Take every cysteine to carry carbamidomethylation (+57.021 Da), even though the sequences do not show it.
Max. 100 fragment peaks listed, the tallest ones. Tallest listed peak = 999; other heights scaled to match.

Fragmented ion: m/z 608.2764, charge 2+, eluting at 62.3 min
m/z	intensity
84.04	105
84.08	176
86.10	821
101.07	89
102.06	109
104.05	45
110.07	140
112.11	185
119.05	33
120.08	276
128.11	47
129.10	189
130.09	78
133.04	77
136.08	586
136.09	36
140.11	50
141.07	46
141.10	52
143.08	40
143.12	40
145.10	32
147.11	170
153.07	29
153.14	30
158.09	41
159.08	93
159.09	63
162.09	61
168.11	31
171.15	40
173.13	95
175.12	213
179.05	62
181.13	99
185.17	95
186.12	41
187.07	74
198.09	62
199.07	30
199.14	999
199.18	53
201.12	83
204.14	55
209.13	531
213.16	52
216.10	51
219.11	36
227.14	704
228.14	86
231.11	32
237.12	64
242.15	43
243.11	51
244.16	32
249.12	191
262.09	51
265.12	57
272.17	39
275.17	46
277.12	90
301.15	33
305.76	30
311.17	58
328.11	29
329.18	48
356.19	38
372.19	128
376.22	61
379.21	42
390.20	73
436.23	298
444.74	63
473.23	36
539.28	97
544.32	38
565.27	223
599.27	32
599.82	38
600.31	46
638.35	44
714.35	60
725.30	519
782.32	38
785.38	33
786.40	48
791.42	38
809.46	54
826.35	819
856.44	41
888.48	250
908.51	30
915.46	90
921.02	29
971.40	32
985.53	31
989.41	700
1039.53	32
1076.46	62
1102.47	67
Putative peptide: [Delta:H(2)C(2)]-LSYTCEGGFR
Confidence: 75%
Measured neutral mass: 1214.538 Da
Identified fragments: [(175.12, "y1"), (379.21, "y3"), (436.23, "y4"), (565.27, "y5"), (725.30, "y6"), (826.35, "y7"), (989.41, "y8"), (1076.46, "y9"), (140.11, "b1"), (227.14, "b2"), (390.20, "b3"), (158.09, "y1-NH3"), (971.40, "y8-H2O"), (209.13, "b2-H2O"), (372.19, "b3-H2O"), (473.23, "b4-H2O"), (112.11, "a1"), (199.14, "a2"), (599.27, "parent-H2O++"), (159.08, "internal EG-CO"), (187.07, "internal EG"), (237.12, "internal YT-CO"), (262.09, "internal TC"), (265.12, "internal YT"), (84.04, "imm E-H2O"), (86.10, "imm L/I"), (102.06, "imm E"), (120.08, "imm F"), (133.04, "imm C(cam)"), (136.08, "imm Y")]

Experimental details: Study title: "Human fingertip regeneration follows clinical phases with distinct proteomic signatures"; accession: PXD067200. organism=Homo sapiens. The sample: material: wound fluid; clinical group: fingertip amputation wound; treatment: silicone finger cap. Cleaved with trypsin. Recorded on Q Exactive HF.